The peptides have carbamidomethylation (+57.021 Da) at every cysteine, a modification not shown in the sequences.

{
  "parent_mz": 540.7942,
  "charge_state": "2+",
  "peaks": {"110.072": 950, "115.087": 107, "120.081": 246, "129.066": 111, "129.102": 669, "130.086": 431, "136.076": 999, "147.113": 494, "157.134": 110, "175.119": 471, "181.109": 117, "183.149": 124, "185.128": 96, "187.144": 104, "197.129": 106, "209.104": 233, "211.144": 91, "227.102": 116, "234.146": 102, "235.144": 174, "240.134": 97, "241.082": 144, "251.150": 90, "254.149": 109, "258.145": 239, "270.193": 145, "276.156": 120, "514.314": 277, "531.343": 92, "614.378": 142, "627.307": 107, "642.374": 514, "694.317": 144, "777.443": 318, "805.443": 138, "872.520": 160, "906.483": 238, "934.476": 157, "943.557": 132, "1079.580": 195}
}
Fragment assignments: {"147.113": "y1 +K", "276.156": "y2 +E", "270.193": "b2 +RL", "514.314": "b4 +PF", "642.374": "b5 +Q", "805.443": "b6 +Y", "934.476": "b7 +E", "129.102": "y1-H2O", "130.086": "y1-NH3", "258.145": "y2-H2O", "906.483": "y7-H2O", "614.378": "a5", "777.443": "a6", "183.149": "int LP-CO", "211.144": "int LP", "120.081": "Imm-F", "136.076": "Imm-Y"}
Best hit: RLPFQYEK
Assignment confidence: high, 99%
PTMs: none
Theoretical neutral mass: 1079.5764 Da
Error: -2.3 ppm
Neutral mass: 1079.574 Da
Residues whose order the peaks leave open: R1-L2, P3-F4

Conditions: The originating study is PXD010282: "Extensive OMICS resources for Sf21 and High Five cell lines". Species in the dataset: Spodoptera frugiperda and Trichoplusia ni. Experimental condition: strain: Sf21; material: cells; extract: tryptic peptides, high pH reversed-phase prefractionated; method: MaxQuant Andromeda peak list, HCD FTMS. Proteolysis was carried out with trypsin. Note that fragments of known charge are reported as if singly charged.